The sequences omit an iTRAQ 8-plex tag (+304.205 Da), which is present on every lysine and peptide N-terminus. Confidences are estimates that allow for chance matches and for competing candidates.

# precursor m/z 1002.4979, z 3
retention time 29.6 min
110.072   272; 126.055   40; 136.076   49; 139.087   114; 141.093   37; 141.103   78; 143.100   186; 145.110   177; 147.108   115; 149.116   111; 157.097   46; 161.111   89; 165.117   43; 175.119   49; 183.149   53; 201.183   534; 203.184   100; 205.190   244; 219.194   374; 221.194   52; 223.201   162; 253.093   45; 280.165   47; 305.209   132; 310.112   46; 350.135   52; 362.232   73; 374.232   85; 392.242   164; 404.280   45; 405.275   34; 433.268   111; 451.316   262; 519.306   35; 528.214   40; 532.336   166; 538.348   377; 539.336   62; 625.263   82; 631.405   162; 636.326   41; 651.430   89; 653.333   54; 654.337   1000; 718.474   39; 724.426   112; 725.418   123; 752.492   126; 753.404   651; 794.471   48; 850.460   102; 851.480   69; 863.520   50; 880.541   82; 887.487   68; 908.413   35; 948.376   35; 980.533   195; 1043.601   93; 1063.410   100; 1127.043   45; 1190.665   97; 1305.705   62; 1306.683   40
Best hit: SFDVPPPSMDEGHDFYQTISK
Conf.: 99%
Other contenders: n/a
Modified residues: only the fixed ones
Calculated mass: 3004.4738 Da
Error: -0.6 ppm
Bond coverage: 12 of 20
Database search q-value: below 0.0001
Organism: Acanthochromis polyacanthus
Order not shown by the fragments: F2-D3, P6-H13
Ions assigned: 451.316 y(1), 538.348 y(2), 651.430 y(3), 752.492 y(4), 880.541 y(5), 1043.601 y(6), 1190.665 y(7), 1305.705 y(8), 1127.043 y(17)++, 392.242 b(1), 654.337 b(3), 753.404 b(4), 850.460 b(5), 908.413 b(14)++, 863.520 y(5)-NH3, 636.326 b(3)-H2O, 253.093 int(HD), 310.112 int(GHD), 528.214 int(PPSMD), 625.263 int(PPPSMD), 110.072 H immonium, 136.076 Y immonium, 305.209 tag ion

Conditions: The sample comes from Acanthochromis polyacanthus. Recorded for this sample: material: whole brain; time: juvenile, 5 weeks old; extract: protein, tryptic peptides, SCX fractionated; mixed channels: control and elevated CO2 (short-term, long-term, inter-generational) for sensitive and tolerant parental phenotypes. Protease: trypsin. For these measurements the instrument was Q Exactive HF.